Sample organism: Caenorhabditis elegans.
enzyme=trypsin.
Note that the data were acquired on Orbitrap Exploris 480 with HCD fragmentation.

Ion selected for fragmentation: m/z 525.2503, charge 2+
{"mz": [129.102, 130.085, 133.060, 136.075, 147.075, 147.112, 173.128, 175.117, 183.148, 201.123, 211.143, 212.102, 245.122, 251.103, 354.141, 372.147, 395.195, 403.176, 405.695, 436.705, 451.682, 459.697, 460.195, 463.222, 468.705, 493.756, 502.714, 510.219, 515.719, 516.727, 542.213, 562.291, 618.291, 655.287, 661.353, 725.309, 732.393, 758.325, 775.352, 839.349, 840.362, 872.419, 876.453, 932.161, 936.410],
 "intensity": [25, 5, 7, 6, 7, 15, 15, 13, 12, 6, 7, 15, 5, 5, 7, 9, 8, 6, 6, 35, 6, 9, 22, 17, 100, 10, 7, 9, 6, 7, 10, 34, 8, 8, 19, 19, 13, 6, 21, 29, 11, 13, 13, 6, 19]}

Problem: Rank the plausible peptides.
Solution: LPNNTDTM[+15.9949]K
Assignment confidence: very high

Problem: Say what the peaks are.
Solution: {"y1": 147.11, "y3": 395.20, "y4": 510.22, "y6": 725.31, "y7": 839.35, "y8": 936.41, "y8^2": 468.71, "b2": 211.14, "y1-18": 129.10, "y1-17": 130.09, "y7-64": 775.35, "y8-64^2": 436.71, "y8-18^2": 459.70, "y8-17^2": 460.20, "a2": 183.15, "internal PN": 212.10, "internal PNNTD": 542.21}

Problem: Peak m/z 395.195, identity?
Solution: Peak m/z 395.195 -> y3: the last 3 residues (TMK), charge 1+.

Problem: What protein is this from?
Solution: RNA polymerase-associated protein CTR9 (ctr-9, Q03560), residues 385 to 393.